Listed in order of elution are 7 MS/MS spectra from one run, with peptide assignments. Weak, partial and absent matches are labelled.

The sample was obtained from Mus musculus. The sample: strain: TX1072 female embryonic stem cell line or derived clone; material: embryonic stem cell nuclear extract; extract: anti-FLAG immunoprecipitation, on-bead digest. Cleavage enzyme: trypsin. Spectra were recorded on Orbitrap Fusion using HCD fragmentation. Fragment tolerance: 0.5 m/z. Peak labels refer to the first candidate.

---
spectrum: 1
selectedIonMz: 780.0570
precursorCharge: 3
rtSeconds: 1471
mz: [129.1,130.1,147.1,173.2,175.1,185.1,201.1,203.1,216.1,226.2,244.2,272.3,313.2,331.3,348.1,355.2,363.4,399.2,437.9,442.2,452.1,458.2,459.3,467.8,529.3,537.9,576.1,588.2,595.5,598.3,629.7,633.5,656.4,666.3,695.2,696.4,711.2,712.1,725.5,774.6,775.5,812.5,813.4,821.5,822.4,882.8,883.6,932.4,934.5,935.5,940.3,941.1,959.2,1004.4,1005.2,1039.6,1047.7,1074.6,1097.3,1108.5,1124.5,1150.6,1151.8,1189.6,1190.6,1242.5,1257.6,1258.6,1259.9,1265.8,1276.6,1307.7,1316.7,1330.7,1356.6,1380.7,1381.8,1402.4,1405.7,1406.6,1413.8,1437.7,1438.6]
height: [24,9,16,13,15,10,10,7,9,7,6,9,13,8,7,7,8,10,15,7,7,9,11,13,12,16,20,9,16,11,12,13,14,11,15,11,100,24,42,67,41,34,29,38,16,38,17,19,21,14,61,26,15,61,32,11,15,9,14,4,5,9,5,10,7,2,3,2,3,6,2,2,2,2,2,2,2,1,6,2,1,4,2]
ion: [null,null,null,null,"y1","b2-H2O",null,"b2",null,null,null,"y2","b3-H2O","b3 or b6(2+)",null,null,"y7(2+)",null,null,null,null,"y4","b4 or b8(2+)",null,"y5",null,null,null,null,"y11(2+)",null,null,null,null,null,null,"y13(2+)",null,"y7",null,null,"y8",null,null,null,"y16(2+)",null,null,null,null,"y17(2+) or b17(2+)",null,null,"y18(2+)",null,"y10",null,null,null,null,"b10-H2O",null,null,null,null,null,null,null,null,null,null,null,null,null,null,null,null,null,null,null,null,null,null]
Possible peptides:
* DSQQDSQQPQRQVSPVASVPR as its M+1 isotope, moderate, 80%
* DSQQDSQQPQ[Deamidated]RQVSPVASVPR, very low, 10%
The extra dalton could be deamidation or an isotope peak.
Protein match: RIKEN cDNA 2900026A02 gene (2900026A02Rik, A0A1B0GR85)

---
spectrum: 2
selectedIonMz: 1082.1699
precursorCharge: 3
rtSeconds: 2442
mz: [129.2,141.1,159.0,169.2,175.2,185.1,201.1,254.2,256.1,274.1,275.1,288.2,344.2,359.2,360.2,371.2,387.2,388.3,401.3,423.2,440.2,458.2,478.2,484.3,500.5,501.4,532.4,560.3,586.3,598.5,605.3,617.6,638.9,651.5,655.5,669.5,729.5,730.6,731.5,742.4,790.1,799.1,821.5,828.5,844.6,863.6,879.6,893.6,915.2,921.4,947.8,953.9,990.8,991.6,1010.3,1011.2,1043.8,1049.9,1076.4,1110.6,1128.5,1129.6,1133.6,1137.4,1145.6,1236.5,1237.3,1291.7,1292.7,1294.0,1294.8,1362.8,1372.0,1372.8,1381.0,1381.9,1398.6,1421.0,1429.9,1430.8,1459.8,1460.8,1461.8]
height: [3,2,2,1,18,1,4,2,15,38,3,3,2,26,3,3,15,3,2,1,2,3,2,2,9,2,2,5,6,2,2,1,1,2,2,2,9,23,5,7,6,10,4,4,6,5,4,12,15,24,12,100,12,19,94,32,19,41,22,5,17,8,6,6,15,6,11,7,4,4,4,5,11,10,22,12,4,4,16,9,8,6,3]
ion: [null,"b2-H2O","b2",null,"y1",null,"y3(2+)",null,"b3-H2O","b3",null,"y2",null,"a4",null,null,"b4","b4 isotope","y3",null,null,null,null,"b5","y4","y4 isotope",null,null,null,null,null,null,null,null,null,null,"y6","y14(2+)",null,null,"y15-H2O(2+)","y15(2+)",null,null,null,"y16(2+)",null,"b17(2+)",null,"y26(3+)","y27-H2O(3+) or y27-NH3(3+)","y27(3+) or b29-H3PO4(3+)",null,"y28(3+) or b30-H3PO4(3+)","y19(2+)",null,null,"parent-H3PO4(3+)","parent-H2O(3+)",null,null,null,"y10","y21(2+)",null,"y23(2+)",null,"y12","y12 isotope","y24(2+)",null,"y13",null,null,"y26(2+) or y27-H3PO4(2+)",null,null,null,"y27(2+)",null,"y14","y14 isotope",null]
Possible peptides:
* ASDIPSSDAKSS[Phospho]PPVEHPAGTSTTDNDVIIR, moderate, 80%
* ASDIPSSDAKS[Phospho]SPPVEHPAGTSTTDNDVIIR, very low, 15%
The fragments leave the site open.
Protein match: Ankycorbin (Rai14, Q9EP71)

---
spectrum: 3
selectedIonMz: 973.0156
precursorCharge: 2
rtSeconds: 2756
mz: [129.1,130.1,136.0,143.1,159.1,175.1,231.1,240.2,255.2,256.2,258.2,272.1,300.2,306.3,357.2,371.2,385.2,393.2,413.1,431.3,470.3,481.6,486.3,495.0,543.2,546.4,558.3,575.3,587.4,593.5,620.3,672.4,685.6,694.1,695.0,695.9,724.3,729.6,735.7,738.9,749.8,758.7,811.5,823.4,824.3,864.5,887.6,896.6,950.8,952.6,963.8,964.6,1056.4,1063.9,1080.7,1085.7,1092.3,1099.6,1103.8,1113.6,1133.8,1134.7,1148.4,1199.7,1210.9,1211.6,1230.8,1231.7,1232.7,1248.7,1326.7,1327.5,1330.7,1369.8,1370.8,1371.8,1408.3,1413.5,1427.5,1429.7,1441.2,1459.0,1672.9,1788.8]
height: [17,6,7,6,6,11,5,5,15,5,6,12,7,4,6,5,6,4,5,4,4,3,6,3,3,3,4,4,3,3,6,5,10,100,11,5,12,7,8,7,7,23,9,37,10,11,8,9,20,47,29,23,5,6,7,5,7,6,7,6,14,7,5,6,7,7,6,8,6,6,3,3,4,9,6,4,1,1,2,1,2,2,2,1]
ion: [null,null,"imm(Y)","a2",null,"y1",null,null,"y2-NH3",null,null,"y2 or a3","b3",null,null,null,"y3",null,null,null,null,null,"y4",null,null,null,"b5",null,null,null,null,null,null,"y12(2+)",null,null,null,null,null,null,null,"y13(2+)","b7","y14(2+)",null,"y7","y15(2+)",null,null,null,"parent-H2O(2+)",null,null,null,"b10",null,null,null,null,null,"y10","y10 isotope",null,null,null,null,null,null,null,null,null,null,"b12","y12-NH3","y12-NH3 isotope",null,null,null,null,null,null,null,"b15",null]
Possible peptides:
* GLEEEPRGVISYQTLPR as its M+1 isotope, very high, 99%
Elemental formula: C85H138N24O28 | Cleavages seen: 11 of 16 | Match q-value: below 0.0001 | Protein match: Pleckstrin homology domain containing, family A member 5 (Plekha5, E9Q6H8) | Order not shown by the fragments: G1-L2, P6-R7, G8-I10, S11-Y12

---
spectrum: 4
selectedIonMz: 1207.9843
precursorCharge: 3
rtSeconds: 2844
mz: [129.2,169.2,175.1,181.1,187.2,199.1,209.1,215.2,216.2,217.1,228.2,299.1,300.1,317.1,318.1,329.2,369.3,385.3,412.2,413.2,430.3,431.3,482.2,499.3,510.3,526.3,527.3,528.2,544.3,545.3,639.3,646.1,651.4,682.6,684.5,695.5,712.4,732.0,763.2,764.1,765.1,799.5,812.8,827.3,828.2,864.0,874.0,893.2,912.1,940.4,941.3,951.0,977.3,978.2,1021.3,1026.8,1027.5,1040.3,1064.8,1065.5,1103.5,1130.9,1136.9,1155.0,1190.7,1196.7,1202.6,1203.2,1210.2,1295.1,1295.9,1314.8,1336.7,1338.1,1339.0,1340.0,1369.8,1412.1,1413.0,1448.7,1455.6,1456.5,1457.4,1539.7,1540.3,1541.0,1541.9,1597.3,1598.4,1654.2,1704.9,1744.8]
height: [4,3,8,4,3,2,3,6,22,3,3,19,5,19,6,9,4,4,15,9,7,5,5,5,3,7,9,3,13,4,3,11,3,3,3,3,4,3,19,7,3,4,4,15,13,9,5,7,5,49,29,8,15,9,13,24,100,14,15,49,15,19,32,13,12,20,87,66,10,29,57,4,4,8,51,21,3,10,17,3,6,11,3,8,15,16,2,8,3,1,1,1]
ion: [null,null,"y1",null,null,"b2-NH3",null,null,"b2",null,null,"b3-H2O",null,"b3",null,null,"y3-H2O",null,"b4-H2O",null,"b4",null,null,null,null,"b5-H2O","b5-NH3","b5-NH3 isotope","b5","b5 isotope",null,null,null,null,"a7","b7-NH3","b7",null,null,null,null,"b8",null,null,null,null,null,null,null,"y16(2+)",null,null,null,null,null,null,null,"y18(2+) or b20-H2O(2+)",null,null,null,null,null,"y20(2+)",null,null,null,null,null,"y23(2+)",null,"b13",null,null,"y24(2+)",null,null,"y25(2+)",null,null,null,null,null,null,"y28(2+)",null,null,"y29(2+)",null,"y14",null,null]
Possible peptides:
* SQTLNPASFSPLATQAKPEKPSTLQ[Deamidated]RPQETVIR, low, 40%
* SQTLNPASFSPLATQAKPEKPSTLQRPQ[Deamidated]ETVIR, very low, 30%
* SQTLNPASFSPLATQAKPEKPSTLQRPQETVIR as its M+1 isotope, very low, 10%
* other, very low, 20%

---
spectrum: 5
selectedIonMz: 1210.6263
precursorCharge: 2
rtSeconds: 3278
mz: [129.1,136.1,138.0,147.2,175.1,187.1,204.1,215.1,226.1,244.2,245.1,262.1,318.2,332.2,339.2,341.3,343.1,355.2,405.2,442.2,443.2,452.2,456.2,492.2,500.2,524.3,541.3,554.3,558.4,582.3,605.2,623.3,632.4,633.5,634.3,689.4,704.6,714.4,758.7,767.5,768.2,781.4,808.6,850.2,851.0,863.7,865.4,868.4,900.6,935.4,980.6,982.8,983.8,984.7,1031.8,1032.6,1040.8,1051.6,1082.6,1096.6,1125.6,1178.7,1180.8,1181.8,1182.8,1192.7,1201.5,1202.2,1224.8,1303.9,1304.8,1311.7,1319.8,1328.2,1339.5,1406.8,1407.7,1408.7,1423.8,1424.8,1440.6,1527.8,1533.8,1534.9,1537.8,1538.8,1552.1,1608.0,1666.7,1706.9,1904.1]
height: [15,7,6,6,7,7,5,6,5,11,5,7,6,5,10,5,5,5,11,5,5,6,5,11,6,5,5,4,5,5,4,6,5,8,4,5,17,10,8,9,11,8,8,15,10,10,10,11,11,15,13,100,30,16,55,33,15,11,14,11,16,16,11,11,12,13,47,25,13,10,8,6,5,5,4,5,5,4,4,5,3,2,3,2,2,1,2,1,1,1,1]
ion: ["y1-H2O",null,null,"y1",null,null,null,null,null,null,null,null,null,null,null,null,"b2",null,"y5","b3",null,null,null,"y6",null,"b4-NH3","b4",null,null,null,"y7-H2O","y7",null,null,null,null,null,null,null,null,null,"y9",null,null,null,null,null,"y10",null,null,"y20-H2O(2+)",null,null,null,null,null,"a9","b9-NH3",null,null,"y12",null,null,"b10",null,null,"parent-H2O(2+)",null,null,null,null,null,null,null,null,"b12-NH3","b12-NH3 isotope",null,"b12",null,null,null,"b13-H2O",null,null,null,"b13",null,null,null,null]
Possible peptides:
* WRVVTLQGQIIEQSGTMSGGGSK as its M+1 isotope, very high, 99%
Elemental formula: C103H171N31O34S | Cleavages seen: 12 of 22 | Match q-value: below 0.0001 | Protein match: Structural maintenance of chromosomes protein 4 (Smc4, Q8CG47) | Order not shown by the fragments: W1-R2, T5-I10, G15-T16, G19-S22

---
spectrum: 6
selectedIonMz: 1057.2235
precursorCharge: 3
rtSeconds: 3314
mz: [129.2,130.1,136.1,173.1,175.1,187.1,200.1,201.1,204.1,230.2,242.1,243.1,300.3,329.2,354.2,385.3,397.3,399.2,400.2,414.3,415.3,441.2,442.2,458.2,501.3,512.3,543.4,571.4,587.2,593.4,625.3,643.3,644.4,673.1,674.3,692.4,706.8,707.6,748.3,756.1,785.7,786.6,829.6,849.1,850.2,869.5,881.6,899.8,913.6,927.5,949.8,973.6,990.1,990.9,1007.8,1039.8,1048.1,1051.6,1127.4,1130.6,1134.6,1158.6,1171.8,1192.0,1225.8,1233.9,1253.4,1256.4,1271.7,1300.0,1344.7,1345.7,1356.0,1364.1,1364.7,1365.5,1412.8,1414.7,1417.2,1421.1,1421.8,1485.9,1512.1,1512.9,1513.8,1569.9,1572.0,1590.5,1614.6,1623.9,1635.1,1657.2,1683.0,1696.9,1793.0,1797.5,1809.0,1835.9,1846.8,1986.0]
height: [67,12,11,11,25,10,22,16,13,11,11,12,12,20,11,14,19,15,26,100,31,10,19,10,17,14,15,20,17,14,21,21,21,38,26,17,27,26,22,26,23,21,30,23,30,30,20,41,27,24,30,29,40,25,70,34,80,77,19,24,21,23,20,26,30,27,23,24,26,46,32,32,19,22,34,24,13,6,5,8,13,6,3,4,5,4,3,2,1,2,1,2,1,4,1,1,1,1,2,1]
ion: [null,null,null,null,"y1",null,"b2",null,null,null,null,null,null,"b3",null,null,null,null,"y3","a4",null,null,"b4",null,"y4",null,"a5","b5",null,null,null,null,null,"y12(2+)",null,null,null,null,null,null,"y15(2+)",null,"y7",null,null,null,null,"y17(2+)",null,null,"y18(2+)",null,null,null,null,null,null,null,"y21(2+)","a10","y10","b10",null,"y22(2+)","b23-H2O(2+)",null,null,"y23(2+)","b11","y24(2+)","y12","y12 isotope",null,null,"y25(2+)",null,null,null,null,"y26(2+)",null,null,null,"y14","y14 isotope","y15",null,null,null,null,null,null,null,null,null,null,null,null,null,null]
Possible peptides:
* AKEIESEEQNLVTKGPAPLGTFQVTTPQR as its M+1 isotope, very high, 98%
Elemental formula: C138H226N38O47 | Cleavages seen: 18 of 28 | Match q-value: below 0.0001 | Protein match: Delta(14)-sterol reductase LBR (Lbr, Q3U9G9) | Order not shown by the fragments: A1-K2, Q9-N10, T13-K14, P16-A17, P18-L19, G20-F22, Q23-T25, P27-Q28

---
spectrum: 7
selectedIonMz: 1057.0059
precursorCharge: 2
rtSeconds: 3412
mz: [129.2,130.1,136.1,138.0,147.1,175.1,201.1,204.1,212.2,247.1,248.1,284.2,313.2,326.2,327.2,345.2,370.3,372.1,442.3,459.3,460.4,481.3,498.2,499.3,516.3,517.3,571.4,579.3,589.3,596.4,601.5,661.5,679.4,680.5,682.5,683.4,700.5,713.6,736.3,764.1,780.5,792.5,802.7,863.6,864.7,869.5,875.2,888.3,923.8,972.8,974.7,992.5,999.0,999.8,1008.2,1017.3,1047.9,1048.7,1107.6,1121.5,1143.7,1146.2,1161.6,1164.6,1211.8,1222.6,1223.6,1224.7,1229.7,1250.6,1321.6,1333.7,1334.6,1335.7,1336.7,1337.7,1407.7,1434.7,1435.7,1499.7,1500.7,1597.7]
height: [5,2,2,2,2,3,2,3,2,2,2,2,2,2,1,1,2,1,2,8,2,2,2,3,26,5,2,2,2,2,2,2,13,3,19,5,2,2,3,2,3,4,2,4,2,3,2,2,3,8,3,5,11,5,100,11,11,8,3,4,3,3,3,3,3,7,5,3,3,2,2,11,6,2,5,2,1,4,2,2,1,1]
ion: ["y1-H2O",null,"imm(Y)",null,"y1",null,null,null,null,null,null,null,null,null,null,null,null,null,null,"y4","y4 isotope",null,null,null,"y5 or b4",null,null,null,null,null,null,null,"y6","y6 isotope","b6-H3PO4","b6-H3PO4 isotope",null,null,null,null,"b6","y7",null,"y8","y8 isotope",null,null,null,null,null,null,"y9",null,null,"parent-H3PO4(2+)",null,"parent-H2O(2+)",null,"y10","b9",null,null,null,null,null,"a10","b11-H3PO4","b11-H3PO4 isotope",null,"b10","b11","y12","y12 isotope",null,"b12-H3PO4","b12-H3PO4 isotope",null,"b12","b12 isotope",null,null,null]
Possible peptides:
* VFLRPS[Phospho]PEDEAIYGPNTK, moderate, 75%
* other, very low, 25%